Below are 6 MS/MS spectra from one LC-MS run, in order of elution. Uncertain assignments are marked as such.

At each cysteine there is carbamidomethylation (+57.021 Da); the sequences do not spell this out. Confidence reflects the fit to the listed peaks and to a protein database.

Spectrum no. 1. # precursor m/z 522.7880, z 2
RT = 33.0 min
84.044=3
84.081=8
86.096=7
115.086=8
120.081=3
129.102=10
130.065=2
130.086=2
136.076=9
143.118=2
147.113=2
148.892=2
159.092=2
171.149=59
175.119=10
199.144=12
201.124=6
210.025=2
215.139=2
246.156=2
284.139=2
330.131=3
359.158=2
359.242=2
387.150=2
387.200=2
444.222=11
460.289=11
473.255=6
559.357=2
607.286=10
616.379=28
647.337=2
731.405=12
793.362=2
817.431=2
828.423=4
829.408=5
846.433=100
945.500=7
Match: no confident match

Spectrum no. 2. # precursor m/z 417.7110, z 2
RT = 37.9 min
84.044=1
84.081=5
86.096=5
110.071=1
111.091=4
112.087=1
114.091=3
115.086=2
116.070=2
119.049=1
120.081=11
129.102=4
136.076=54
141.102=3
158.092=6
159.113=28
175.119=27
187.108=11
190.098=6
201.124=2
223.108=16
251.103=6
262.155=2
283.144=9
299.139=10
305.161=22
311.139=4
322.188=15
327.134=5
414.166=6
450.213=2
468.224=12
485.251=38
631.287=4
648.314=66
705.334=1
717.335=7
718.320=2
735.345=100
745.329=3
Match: no confident match

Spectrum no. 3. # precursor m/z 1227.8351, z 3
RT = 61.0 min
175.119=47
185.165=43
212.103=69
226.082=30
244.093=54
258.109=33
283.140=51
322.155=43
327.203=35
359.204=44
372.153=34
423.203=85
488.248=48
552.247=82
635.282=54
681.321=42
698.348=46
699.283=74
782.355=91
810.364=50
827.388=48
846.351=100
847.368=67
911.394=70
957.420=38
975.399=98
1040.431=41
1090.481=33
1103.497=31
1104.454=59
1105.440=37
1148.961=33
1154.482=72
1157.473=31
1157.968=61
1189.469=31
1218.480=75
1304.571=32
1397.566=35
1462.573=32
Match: no peptide assigned

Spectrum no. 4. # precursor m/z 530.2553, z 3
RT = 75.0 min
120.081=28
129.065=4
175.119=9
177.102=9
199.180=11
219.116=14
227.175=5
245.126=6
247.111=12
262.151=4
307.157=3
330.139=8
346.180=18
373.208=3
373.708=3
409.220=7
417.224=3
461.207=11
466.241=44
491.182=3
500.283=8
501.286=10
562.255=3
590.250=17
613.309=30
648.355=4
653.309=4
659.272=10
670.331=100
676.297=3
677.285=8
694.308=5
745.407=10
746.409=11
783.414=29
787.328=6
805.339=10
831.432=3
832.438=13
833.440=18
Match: unidentified
Seems to contain ions of: M[Oxidation]VVDESQLGFGFSR, 3+, precursor 529.92. Ions: 175.119 = y1 | 247.111 = b2 | 262.151 = y2 | 346.180 = b3 | 409.220 = y3 | 461.207 = b4 | 466.241 = y4 | 590.250 = b5 | 613.309 = y5 | 670.331 = y6 | 677.285 = b6 | 783.414 = y7 | 805.339 = b7

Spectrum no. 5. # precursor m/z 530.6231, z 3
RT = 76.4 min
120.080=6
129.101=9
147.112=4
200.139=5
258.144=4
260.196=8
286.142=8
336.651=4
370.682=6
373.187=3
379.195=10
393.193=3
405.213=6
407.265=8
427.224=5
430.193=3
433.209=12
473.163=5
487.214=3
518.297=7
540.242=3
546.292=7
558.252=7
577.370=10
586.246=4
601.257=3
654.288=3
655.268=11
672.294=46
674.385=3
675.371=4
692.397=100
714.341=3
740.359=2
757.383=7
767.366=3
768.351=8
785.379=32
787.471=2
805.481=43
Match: not identified

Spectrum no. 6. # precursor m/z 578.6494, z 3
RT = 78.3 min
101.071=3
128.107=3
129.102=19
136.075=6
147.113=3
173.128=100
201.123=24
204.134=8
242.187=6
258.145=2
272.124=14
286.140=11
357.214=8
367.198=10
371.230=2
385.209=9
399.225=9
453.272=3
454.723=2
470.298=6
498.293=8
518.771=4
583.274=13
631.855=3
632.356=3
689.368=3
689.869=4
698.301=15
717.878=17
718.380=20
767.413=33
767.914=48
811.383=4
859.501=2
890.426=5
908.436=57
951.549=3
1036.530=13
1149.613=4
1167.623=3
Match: no reliable match

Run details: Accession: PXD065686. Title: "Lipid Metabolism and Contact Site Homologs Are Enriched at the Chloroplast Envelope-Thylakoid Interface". Taxonomy: Lathyrus oleraceus. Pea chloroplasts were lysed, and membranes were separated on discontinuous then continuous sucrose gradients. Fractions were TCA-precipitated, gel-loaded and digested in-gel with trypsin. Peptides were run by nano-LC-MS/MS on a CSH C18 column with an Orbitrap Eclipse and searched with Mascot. Sample conditions: material: chloroplast membrane fraction; extract: sucrose gradient membrane fraction, in-gel tryptic digest. The peptides result from digestion with trypsin. Run on Orbitrap Eclipse.